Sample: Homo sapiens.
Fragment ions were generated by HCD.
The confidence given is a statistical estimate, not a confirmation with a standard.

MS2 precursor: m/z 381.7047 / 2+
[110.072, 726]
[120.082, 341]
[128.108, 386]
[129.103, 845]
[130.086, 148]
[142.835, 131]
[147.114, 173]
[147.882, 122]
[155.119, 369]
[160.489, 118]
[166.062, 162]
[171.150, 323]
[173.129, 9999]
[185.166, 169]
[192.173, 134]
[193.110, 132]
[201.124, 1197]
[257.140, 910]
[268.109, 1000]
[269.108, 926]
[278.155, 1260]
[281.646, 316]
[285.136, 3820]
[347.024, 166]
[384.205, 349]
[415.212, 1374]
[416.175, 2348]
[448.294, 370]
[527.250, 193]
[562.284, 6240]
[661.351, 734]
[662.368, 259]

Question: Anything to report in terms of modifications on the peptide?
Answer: No modification to report.

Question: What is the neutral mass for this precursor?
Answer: M = (m/z − 1.00728) × 2 = 761.395 Da.

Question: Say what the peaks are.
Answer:
110.072 imm. H
120.082 imm. F
129.103 y1-H2O+
130.086 y1-NH3+
147.114 y1+
173.129 a2+
201.124 b2+
257.140 int. FH-CO
269.108 int. HM
278.155 y2+
281.646 y4++
285.136 int. FH
384.205 int. VFH
415.212 y3+
416.175 int. FHM
562.284 y4+
661.351 y5+

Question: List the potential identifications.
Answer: TVFHMK (98%)